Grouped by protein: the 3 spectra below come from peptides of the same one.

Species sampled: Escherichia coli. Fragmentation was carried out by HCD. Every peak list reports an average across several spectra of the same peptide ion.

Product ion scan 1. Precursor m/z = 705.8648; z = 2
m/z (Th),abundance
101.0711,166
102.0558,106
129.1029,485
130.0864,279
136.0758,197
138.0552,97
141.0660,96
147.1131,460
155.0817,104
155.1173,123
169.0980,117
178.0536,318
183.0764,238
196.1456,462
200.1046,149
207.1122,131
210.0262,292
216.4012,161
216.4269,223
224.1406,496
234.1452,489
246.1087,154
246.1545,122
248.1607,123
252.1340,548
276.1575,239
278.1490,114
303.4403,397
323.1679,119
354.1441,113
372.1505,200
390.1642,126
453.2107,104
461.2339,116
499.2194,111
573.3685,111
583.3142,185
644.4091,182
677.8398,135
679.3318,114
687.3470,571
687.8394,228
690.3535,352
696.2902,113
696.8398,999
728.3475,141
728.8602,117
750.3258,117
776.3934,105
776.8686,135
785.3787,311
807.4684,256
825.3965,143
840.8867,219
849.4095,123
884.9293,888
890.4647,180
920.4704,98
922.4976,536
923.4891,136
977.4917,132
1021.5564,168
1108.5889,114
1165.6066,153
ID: SGTGSVDYAKANIK
Conf.: 99%
Could also be: nothing close
Annotation: 922.50 y8; 129.10 y1-H2O; 147.11 y1; 130.09 y1-NH3; 807.47 y7; 372.15 b5-H2O; 136.08 imm Y; 583.31 y11^2+; 644.41 y6; 1021.56 y9; 246.11 b3; 1165.61 y11; 923.49 y8 isotope; 390.16 b5; 1108.59 y10; 573.37 y5

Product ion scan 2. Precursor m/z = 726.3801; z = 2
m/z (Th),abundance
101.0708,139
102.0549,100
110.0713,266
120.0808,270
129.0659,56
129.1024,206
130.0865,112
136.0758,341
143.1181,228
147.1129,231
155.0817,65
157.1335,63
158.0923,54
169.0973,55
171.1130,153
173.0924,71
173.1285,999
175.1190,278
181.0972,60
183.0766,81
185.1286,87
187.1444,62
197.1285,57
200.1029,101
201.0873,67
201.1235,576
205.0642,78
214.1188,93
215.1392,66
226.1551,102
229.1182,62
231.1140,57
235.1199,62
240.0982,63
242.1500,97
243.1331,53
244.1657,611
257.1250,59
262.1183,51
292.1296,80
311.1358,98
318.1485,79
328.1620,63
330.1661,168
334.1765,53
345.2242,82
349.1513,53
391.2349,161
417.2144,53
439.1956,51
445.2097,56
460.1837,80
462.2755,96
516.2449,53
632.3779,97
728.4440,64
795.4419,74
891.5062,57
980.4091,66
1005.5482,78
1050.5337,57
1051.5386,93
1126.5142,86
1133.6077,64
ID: SLEAQQYGIAFPK
Conf.: 99%
Could also be: nothing close
Annotation: 173.13 a2; 244.17 y2; 201.12 b2; 136.08 imm Y; 120.08 imm F; 147.11 y1; 143.12 int. GI-CO; 129.10 y1-H2O; 330.17 b3; 391.23 y3; 171.11 int. GI; 101.07 imm Q; 130.09 y1-NH3; 226.16 y2-H2O; 200.10 int. AQ; 102.05 imm E; 632.38 y6; 242.15 int. GIA; 462.28 y4; 185.13 int. IA; 183.08 int. EA-H2O; 292.13 int. QY; 795.44 y7; 173.09 int. EA-CO; 201.09 int. EA; 215.14 int. LE-CO; 157.13 int. IA-CO; 328.16 int. AQQ; 257.13 int. QQ; 349.15 int. QYG; 243.13 int. LE; 334.18 int. YGI

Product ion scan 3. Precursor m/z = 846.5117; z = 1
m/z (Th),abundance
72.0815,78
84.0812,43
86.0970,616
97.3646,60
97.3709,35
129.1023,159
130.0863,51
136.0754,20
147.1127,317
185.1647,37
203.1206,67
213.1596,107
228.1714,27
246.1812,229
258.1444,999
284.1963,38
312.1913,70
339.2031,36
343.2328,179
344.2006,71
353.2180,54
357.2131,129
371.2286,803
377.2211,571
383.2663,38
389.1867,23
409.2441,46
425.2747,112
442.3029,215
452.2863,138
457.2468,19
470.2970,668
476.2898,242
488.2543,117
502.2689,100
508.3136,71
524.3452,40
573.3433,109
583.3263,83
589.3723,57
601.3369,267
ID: SGLLVMVK
Conf.: 99%
Could also be: nothing close
Annotation: 258.14 b3; 371.23 b4; 470.30 b5; 86.10 imm L/I; 377.22 y3; 147.11 y1; 601.34 b6; 476.29 y4; 246.18 y2; 442.30 a5; 343.23 a4; 129.10 y1-H2O; 452.29 b5-H2O; 573.34 a6; 213.16 int. LV; 583.33 b6-H2O; 72.08 imm V; 344.20 int. LVM; 589.37 y5; 353.22 b4-H2O; 84.08 imm K-NH3; 284.20 int. GLL; 383.27 int. GLLV; 185.16 int. LV-CO; 228.17 y2-H2O

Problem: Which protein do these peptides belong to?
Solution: Glutamine-binding periplasmic protein (glnH, P0AEQ3).

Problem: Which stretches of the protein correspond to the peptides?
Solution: SGLLVMVK (110-117), SGTGSVDYAKANIK (138-151), SLEAQQYGIAFPK (201-213).

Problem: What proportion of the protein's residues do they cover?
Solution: They cover 14% of the protein, 35 of its 248 residues.